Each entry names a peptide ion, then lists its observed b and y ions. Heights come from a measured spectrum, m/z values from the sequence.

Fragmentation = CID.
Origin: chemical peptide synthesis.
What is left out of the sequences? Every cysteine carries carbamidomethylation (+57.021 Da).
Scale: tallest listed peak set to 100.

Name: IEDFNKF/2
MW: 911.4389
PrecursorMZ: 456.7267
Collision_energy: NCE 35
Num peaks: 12
166.086 12 y1
243.134 43 b2
294.181 2 y2
358.161 8 b3
374.187 2 b6 2+
408.224 5 y3
505.229 4 b4
555.293 10 y4
619.272 3 b5
670.320 100 y5
747.367 13 b6
799.362 17 y6

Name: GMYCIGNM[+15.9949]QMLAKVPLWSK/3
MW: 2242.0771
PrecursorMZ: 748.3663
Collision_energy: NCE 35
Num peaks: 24
352.133 2 b3
429.266 1 y7 2+
464.784 1 y8 2+
512.163 4 b4
521.326 4 y9 2+
586.847 3 y10 2+
625.247 12 b5
630.361 5 y5
650.876 1 y11 2+
682.269 2 b6
724.394 4 y12 2+
729.429 3 y6
781.415 11 y13 2+
807.369 2 b14 2+
809.926 100 y14 2+
857.524 2 y7
866.468 37 y15 2+
912.437 1 b16 2+
928.561 1 y8
946.483 38 y16 2+
1005.477 1 b17 2+
1028.015 18 y17 2+
1041.646 1 y9
1048.993 1 b18 2+

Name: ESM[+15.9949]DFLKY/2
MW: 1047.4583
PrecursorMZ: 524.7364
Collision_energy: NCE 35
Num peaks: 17
182.081 71 y1
217.082 18 b2
310.176 74 y2
343.181 4 y5 2+
364.117 5 b3
416.699 19 y6 2+
423.260 22 y3
434.199 39 b7 2+
460.215 4 y7 2+
479.144 14 b4
570.329 12 y4
626.213 21 b5
685.356 22 y5
739.297 100 b6
832.391 56 y6
867.392 75 b7
919.423 2 y7

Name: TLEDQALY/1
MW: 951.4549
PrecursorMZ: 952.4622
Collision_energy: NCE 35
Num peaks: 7
459.209 4 b4
494.261 4 y4
587.267 7 b5
609.288 3 y5
658.304 36 b6
738.330 4 y6
771.388 100 b7

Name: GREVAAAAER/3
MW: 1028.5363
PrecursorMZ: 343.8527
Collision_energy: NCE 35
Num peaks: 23
172.090 1 b3 2+
175.119 3 y1
188.103 8 y3 2+
214.130 6 b2
221.624 2 b4 2+
223.622 44 y4 2+
257.143 27 b5 2+
259.140 62 y5 2+
292.661 66 b6 2+
294.659 7 y6 2+
304.162 29 y2
328.180 100 b7 2+
363.698 19 b8 2+
375.199 81 y3
408.714 2 y8 2+
428.220 3 b9 2+
442.241 9 b4
446.236 54 y4
513.278 37 b5
517.273 24 y5
584.315 26 b6
588.310 2 y6
655.352 6 b7

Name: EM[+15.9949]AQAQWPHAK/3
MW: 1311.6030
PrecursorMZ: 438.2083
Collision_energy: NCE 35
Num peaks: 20
147.113 2 y1
178.108 1 y3 2+
218.150 2 y2
226.634 7 y4 2+
277.085 2 b2
319.674 44 y5 2+
348.122 1 b3
355.209 2 y3
383.703 29 y6 2+
419.222 91 y7 2+
452.262 15 y4
476.181 3 b4
483.251 33 y8 2+
518.770 100 y9 2+
547.218 3 b5
548.237 2 b9 2+
583.756 2 b10 2+
592.287 5 y10 2+
638.341 11 y5
675.277 5 b6

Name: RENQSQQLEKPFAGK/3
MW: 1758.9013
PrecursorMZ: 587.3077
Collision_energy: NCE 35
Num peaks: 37
204.134 9 y2
264.630 4 b4 2+
275.171 11 y3
286.151 7 b2
308.146 14 b5 2+
324.197 15 y6 2+
372.175 12 b6 2+
388.719 2 y7 2+
400.194 14 b3
422.240 7 y4
436.204 24 b7 2+
445.261 21 y8 2+
492.746 21 b8 2+
509.290 8 y9 2+
519.293 100 y5
528.253 65 b4
557.268 9 b9 2+
573.319 15 y10 2+
615.284 46 b5
616.835 10 y11 2+
621.315 2 b10 2+
647.388 47 y6
669.842 5 b11 2+
680.865 3 y12 2+
737.886 10 y13 2+
743.343 89 b6
776.430 100 y7
778.894 16 b13 2+
802.407 5 y14 2+
807.405 28 b14 2+
871.402 79 b7
889.514 72 y8
984.486 30 b8
1017.573 21 y9
1113.528 53 b9
1145.631 3 y10
1241.623 4 b10

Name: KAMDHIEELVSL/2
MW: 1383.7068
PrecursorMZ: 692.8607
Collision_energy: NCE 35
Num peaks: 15
219.134 3 y2
318.202 2 y3
446.207 1 b4
477.721 4 b8 2+
527.774 5 y9 2+
534.263 38 b9 2+
560.329 2 y5
583.797 100 b10 2+
627.313 42 b11 2+
628.813 1 y11 2+
825.392 3 b7
939.515 2 y8
954.435 4 b8
1067.519 11 b9
1166.587 14 b10

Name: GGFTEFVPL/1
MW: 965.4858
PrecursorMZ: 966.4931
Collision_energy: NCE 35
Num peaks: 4
492.209 2 b5
639.277 6 b6
738.346 100 b7
835.398 2 b8

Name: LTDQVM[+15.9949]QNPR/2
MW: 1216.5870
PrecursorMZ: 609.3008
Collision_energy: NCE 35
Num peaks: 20
175.119 2 y1
215.139 10 b2
272.172 62 y2
330.166 5 b3
380.692 3 y6 2+
386.215 43 y3
444.721 12 y7 2+
458.225 16 b4
502.235 81 y8 2+
514.273 41 y4
552.759 34 y9 2+
557.293 33 b5
661.309 100 y5
704.328 14 b6
760.377 55 y6
832.387 19 b7
888.436 19 y7
946.430 36 b8
1003.463 34 y8
1043.483 2 b9

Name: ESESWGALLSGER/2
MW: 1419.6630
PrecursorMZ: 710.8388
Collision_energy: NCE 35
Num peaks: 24
217.082 1 b2
304.162 2 y2
346.124 2 b3
361.183 24 y3
433.157 2 b4
448.215 69 y4
494.764 2 y9 2+
538.280 3 y10 2+
561.299 52 y5
602.801 7 y11 2+
619.236 9 b5
646.318 2 y12 2+
674.383 47 y6
676.257 4 b6
745.420 20 y7
747.294 6 b7
802.442 100 y8
860.378 11 b8
973.463 16 b9
988.521 21 y9
1060.495 10 b10
1075.553 12 y10
1204.596 2 y11
1246.559 2 b12

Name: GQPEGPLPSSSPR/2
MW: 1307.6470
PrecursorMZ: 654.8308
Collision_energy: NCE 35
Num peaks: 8
412.183 1 b4
469.204 2 b5
562.291 100 y11 2+
630.321 5 y6
679.341 3 b7
840.457 4 y8
897.479 6 y9
1123.574 8 y11